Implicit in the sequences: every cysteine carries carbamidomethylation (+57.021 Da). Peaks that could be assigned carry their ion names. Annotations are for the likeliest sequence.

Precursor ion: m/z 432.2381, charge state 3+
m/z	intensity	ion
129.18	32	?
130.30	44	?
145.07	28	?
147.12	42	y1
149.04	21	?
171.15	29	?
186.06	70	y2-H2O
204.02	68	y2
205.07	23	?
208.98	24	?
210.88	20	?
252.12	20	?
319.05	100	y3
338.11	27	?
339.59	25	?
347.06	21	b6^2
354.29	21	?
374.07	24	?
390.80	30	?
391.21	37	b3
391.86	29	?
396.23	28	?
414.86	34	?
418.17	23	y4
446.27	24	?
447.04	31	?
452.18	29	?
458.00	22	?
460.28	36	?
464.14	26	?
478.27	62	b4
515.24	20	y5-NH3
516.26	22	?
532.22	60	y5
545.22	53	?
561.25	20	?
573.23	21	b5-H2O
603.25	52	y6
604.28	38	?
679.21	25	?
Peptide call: KYVSITANVDGK
Conf.: 0.99
Modified residues: none
Chemical formula: C57H95N15O19
Theoretical neutral mass: 1293.6929 Da
Error: -0.3 ppm
Intensity explained: 42%
From protein: ATP phosphoribosyltransferase (hisG, Q118Q1)
Residues: 239-250
Species: Trichodesmium erythraeum
Neutral mass: 1293.692 Da
Order taken from the database: K1-V3, I5-T6

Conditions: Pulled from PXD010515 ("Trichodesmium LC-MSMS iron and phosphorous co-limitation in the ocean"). Organism: Trichodesmium erythraeum IMS101. Recorded for this sample: strain: IMS101. Digestion enzyme: trypsin. Instrument = Orbitrap Fusion. Low-resolution MS/MS; allow 0.5 m/z on fragment masses.